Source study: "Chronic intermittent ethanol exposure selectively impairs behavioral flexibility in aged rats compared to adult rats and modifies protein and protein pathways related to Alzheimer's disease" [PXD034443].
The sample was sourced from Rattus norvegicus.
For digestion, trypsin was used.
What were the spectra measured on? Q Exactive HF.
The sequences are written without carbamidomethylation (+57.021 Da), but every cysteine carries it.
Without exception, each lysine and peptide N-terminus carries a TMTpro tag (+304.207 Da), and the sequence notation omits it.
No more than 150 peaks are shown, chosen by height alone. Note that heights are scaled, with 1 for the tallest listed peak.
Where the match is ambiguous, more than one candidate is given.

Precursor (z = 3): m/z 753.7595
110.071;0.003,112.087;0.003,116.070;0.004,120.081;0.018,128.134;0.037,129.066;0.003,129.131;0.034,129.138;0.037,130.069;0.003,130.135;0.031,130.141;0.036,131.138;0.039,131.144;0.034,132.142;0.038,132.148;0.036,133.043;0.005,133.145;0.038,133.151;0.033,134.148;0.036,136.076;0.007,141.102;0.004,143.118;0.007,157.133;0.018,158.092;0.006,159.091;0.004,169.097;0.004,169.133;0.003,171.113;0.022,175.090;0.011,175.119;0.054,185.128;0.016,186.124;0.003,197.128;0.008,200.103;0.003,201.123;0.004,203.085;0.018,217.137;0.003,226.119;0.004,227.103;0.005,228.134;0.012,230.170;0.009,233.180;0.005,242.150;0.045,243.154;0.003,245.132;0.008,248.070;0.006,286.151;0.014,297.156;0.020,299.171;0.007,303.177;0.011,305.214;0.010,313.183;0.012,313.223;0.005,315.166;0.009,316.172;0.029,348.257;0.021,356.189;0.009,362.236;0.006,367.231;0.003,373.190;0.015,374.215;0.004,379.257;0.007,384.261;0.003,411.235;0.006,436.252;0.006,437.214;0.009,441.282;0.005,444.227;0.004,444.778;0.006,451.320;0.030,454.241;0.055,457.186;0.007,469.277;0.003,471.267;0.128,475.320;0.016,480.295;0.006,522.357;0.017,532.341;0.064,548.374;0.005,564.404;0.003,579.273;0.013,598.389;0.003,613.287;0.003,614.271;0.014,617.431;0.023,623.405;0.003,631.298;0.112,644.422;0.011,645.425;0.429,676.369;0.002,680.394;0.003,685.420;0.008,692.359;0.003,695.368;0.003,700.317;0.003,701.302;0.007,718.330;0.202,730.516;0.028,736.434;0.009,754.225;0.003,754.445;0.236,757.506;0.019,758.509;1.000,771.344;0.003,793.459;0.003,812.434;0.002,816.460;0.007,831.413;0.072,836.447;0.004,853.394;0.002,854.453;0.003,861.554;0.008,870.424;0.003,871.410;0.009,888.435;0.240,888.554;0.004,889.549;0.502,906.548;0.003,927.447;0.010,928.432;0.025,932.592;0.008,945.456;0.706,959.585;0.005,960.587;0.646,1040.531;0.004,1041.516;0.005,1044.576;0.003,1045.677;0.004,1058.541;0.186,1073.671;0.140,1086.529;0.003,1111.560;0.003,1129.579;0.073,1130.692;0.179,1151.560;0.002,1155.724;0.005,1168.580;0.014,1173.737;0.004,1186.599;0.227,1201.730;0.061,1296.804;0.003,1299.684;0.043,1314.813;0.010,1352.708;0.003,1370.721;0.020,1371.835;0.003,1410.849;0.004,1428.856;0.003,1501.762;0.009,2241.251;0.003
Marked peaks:
y1 +R: 175.119
y2 +Q: 303.177
y3 +A: 374.215
y4 +P: 471.267
y5 +C: 631.298
y6 +S: 718.330
y7 +L: 831.413
y8 +G: 888.435
y9 +G: 945.456
y10 +L: 1058.541
y11 +A: 1129.579
y12 +G: 1186.599
y13 +L: 1299.684
y14 +A: 1370.721
y15 +M: 1501.762
b1 +G: 362.236
b2 +L: 475.320
b3 +G: 532.341
b4 +L: 645.425
b5 +I: 758.509
b6 +M: 889.549
b7 +A: 960.587
b8 +L: 1073.671
b9 +G: 1130.692
b10 +A: 1201.730
b11 +L: 1314.813
b12 +G: 1371.835
b13 +G: 1428.856
y1-NH3: 158.092
y2-NH3: 286.151
y4-NH3: 454.241
y5-NH3: 614.271
y6-H2O: 700.317
y6-NH3: 701.302
y8-H2O: 870.424
y8-NH3: 871.410
y9-H2O: 927.447
y9-NH3: 928.432
y10-H2O: 1040.531
y10-NH3: 1041.516
y11-H2O: 1111.560
y12-H2O: 1168.580
y14-H2O: 1352.708
b11-H2O: 1296.804
b13-H2O: 1410.849
a4: 617.431
a5: 730.516
a6: 861.554
a7: 932.592
a8: 1045.677
a10: 1173.737
int GA: 129.066
int PA-CO: 141.102
int LG-CO: 143.118
int AL-CO: 157.133
int PA: 169.097
int LG: 171.113
int MA-CO: 175.090
int AL: 185.128
int AQ: 200.103
int LS: 201.123
int MA: 203.085
int IM-CO: 217.137
int LGG: 228.134
int ALG: 242.150
int IM: 245.132
int SC: 248.070
int PAQ: 297.156
int GALG: 299.171
int GGLS: 315.166
int IMA: 316.172
int MALG: 373.190
int CPAQ: 457.186
Imm-R-NH3: 112.087
Imm-C(cam): 133.043
intact tag: 305.214
reporter: 128.134
reporter: 129.131
reporter: 129.138
reporter: 130.135
reporter: 130.141
reporter: 131.138
reporter: 131.144
reporter: 132.142
reporter: 132.148
reporter: 133.145
reporter: 133.151
reporter: 134.148
int ALG iso1: 243.154
Top hit: GLGLIMALGALGGLSCPAQR
Probability: 99%
Runners-up: none in contention
Molecular formula: C92[13C]7H172N26[15N]2O27S2 | Calculated mass: 2258.2564 Da | Precursor mass error: +0.1 ppm | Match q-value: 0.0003 | Protein's organism: Rattus norvegicus | Residues the ladder does not order: none